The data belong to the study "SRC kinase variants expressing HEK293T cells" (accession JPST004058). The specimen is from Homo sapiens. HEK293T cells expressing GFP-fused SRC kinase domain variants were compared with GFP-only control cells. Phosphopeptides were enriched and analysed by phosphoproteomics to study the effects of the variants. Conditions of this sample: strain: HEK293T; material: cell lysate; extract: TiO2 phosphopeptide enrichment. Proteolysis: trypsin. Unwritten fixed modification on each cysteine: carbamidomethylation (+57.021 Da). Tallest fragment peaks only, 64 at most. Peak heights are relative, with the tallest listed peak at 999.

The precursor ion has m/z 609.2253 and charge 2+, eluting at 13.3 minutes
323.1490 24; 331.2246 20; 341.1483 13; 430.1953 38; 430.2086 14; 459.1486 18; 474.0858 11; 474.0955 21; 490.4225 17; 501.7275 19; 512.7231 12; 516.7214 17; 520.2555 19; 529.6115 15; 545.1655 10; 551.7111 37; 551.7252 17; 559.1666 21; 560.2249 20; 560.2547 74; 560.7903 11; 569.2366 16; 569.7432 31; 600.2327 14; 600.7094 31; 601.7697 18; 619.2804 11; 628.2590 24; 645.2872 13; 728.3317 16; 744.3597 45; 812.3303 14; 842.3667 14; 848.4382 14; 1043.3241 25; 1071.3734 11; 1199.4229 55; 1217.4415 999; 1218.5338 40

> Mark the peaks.
y2 at 331.2246; y4 at 645.2872; y4(2+) at 323.1490; y5 at 744.3597; y6(2+) at 430.1953; y7(2+) at 551.7111; b3 at 474.0955; b7 at 1043.3241; y4-NH3 at 628.2590; y6-NH3 at 842.3667; prec-H3PO4(2+) at 560.2249; prec-NH3(2+) at 600.7094; prec at 1217.4415

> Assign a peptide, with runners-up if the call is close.
DY(+79.97)DVY(+79.97)ARR (prob. 99%)

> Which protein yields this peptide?
Choline-phosphate cytidylyltransferase A (PCYT1A, P49585), residues 212 to 219 (shared; other genes: 1).

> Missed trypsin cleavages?
Yes; the enzyme missed 1, after R7.

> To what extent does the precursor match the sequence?
The calculated m/z equals 609.2230; accordingly, the error equals +3.7 ppm.